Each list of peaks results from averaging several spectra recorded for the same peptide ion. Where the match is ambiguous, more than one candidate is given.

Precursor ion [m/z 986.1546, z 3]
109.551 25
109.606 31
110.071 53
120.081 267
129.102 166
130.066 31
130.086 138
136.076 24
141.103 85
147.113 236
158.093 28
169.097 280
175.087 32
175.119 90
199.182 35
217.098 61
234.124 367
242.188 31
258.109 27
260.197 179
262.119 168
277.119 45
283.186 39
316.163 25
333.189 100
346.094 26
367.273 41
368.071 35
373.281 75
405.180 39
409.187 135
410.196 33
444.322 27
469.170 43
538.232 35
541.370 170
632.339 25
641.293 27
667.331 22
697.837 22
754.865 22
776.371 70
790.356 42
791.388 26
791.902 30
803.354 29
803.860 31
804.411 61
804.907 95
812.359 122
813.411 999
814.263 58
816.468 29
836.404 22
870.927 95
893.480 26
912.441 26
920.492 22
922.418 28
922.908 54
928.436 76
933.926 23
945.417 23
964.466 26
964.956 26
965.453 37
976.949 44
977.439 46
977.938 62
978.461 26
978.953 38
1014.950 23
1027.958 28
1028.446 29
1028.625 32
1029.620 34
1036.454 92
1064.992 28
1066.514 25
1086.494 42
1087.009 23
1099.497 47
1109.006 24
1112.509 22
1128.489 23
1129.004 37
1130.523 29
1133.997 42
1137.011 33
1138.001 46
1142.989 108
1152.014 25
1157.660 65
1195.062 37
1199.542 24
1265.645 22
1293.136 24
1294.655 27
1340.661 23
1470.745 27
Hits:
1) NFFEQLGVPTHLSDYGLDGSSIPALLK plus a potassium ion in place of a proton (+37.956 Da), site not determined: confident
Assigned peaks: 147.113 = y1; 260.197 = y2; 373.281 = y3; 444.322 = y4; 541.370 = y5; 912.441 = y17++; 262.119 = b2; 409.187 = b3; 538.232 = b4; 836.404 = b7; 1470.745 = b13; 812.359 = b14++; 922.418 = b16++; 978.953 = b17++; 1036.454 = b18++; 1064.992 = b19++; 1152.014 = b21++; 129.102 = y1-H2O; 130.086 = y1-NH3; 242.188 = y2-H2O; 1265.645 = y24-H2O++; 803.354 = b14-H2O++; 803.860 = b14-NH3++; 1027.958 = b18-NH3++; 1099.497 = b20-H2O++; 1142.989 = b21-H2O++; 1199.542 = b22-H2O++; 234.124 = a2; 405.180 = internal-FEQ; 110.071 = imm(H); 120.081 = imm(F); 136.076 = imm(Y); 410.196 = b3 isotope; 922.908 = b16++ isotope; 1028.446 = b18-NH3++ isotope

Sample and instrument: Organism(s): Escherichia coli. Spectra were acquired by HCD fragmentation.